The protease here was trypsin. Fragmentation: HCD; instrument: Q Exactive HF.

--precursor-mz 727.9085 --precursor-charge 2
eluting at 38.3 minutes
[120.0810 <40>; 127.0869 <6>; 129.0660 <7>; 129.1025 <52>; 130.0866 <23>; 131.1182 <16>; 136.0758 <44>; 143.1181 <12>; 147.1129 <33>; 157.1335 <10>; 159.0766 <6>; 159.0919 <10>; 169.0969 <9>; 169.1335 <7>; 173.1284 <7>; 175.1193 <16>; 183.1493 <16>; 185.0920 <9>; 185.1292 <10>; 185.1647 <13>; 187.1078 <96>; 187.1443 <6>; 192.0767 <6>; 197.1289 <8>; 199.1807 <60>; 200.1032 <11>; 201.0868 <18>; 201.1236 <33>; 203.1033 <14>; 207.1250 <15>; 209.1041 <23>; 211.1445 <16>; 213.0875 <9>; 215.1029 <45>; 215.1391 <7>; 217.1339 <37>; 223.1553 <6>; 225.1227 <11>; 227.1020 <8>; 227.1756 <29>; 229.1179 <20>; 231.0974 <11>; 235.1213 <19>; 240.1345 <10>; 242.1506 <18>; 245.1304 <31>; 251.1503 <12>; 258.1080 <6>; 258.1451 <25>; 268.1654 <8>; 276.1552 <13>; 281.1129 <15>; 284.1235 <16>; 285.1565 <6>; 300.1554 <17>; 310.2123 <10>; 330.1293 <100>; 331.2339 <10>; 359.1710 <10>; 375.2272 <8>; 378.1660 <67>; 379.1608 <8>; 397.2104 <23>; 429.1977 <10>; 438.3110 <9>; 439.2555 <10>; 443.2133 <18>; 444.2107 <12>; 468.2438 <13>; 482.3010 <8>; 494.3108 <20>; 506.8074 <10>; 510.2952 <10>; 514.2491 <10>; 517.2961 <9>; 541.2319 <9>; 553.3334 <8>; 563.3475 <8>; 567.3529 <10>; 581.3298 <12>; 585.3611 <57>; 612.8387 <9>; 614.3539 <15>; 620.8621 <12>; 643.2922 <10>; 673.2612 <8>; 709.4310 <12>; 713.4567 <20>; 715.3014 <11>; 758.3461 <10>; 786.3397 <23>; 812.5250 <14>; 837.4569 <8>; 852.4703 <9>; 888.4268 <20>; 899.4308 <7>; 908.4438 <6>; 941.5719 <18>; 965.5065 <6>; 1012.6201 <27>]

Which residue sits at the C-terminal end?
Lysine, written K.

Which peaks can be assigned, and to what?
147.1129 y1 +K, 276.1552 y2 +E, 375.2272 y3 +V, 585.3611 y5 +PL, 713.4567 y6 +K, 812.5250 y7 +V, 941.5719 y8 +E, 506.8074 y9 2+ +A, 563.3475 y10 2+ +L, 620.8621 y11 2+ +D, 215.1029 b2 +DV, 330.1293 b3 +D, 443.2133 b4 +L, 514.2491 b5 +A, 643.2922 b6 +E, 129.1025 y1-H2O, 130.0866 y1-NH3, 258.1451 y2-H2O, 567.3529 y5-H2O, 581.3298 b11-H2O 2+, 187.1078 a2, 300.1554 internal DLA, 310.2123 internal PLV, 429.1977 internal DLAE, 438.3110 internal VKPL, 439.2555 internal PLVE

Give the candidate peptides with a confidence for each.
DVDLAEVKPLVEK
Reliability: 0.99